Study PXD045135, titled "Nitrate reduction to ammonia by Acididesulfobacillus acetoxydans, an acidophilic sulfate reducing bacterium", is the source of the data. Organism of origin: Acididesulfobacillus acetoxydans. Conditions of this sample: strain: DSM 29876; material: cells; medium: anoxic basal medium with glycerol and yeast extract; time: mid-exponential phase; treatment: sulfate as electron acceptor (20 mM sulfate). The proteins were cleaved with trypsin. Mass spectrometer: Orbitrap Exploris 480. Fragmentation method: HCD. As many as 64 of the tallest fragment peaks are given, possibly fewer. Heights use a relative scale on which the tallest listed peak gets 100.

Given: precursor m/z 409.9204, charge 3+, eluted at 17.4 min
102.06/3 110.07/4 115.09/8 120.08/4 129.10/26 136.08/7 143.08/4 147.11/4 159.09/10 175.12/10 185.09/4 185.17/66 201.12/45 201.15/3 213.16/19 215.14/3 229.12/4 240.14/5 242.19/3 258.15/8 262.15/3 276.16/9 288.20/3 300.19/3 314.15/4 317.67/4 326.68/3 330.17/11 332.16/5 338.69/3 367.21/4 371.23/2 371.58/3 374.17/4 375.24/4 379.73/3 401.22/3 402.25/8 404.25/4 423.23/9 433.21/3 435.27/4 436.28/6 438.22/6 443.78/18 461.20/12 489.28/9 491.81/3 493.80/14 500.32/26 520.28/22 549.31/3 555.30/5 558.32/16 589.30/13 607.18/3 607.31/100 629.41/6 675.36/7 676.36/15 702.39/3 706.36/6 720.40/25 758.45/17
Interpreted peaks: 175.12 = y1 +R | 288.20 = y2 +L | 402.25 = y3 +N | 629.41 = y5 +KV | 758.45 = y6 +E | 379.73 = y6 2+ | 443.78 = y7 2+ +K | 500.32 = y8 2+ +L | 371.58 = y9 3+ +I | 229.12 = b2 +DI | 435.27 = y7-NH3 2+ | 201.12 = a2 | 371.23 = internal LKE | 102.06 = immonium E
Top candidate: DILKEKVNLR (firm)
Modified residues: none | Chemical formula: C54H98N16O16 | Monoisotopic mass: 1226.7347 Da | Precursor error: +3.8 ppm | Matched intensity: 23% | Backbone bonds with an ion: 8 of 9 | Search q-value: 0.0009 | Protein: Bifunctional purine biosynthesis protein PurH (purH, A0A8S0VWK8) | Protein positions: 338-347 | Species: Acididesulfobacillus acetoxydans | Order taken from the database: K6-V7
Likely interfering peptide: VISPFEK (2+), giving 147.11 = y1 | 213.16 = b2 | 276.16 = y2 | 300.19 = b3 | 520.28 = y4 | 607.31 = y5 | 720.40 = y6